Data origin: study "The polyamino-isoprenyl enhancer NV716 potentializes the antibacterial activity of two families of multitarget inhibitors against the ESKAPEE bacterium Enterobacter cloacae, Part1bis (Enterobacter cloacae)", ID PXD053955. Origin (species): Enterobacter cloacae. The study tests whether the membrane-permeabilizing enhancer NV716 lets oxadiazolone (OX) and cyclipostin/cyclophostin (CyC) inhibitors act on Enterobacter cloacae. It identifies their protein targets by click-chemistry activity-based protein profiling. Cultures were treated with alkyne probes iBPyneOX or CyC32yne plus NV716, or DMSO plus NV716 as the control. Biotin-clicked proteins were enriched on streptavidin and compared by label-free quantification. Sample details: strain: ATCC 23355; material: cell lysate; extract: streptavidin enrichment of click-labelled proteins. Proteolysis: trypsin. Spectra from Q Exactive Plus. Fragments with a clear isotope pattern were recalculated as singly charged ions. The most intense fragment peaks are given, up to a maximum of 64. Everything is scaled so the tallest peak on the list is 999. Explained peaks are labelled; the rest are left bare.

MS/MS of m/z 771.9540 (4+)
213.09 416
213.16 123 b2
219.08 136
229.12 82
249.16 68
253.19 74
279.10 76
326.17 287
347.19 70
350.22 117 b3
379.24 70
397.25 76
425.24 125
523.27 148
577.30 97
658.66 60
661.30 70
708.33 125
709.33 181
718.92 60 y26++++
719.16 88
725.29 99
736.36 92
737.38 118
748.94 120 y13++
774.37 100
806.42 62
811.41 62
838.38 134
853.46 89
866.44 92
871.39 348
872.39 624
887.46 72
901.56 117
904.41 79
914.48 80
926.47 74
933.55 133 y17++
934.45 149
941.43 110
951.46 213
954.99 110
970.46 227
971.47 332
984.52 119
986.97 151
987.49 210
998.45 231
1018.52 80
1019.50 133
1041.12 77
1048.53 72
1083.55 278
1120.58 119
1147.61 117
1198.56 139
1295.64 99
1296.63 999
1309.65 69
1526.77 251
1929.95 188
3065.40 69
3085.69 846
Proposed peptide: VLHATQELITLGLAKPILIGRPSVIEM[+15.9949]R - tentative, 60%
Observed mass: 3083.787 Da